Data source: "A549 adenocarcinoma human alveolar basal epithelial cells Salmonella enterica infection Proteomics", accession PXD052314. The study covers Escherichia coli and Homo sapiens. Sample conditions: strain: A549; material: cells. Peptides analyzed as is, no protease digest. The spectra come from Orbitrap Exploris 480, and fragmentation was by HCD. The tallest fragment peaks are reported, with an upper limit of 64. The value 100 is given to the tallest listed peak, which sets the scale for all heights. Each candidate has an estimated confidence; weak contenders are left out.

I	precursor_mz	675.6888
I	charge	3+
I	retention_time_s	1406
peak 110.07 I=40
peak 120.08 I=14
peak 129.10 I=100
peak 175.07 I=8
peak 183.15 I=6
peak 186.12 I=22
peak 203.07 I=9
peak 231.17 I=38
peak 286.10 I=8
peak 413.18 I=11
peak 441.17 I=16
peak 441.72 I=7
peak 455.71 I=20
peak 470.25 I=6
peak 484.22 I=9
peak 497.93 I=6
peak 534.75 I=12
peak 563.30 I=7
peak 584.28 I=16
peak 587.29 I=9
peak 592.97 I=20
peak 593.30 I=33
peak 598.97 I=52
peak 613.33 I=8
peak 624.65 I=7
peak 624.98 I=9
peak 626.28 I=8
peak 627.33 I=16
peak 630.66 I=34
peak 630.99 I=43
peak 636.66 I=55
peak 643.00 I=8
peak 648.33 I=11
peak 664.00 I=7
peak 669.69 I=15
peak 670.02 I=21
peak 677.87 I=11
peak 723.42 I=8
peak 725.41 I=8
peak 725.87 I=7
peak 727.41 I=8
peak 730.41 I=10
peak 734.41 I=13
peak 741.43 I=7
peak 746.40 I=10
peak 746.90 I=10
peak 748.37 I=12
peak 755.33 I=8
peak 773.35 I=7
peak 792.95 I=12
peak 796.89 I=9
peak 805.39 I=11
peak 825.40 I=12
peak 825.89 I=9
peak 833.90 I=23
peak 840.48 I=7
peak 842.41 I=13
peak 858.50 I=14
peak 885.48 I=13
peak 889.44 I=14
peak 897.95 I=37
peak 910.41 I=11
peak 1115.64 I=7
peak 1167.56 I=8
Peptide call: DSTHGKFHGTVKAENGKLV (0.99)
PTMs: none
Molecular formula: C88H141N27O28
Calculated monoisotopic mass: 2024.0439 Da
Matched intensity: 45%
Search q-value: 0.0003
From protein: Glyceraldehyde-3-phosphate dehydrogenase (GAPDH, P04406)
Organism: Homo sapiens
Observed mass: 2024.045 Da
Ion assignments:
- 110.07: H immonium
- 120.08: F immonium
- 175.07: a2
- 186.12: internal-GK
- 203.07: b2
- 231.17: y2
- 286.10: b3-18
- 413.18: a4
- 441.17: b4
- 455.71: b8^2
- 470.25: internal-HGKF
- 484.22: b9^2
- 534.75: b10^2
- 584.28: b11^2
- 626.28: b6
- 648.33: b12^2
- 669.69: precursor-18^3
- 670.02: precursor-17^3
- 730.41: y7
- 748.37: b14^2
- 773.35: b7
- 792.95: y15^2
- 805.39: b15^2
- 825.40: b16-17^2
- 833.90: b16^2
- 858.50: y8
- 889.44: b17-17^2
- 897.95: b17^2
- 910.41: b8
- 1115.64: y11
- 1167.56: b11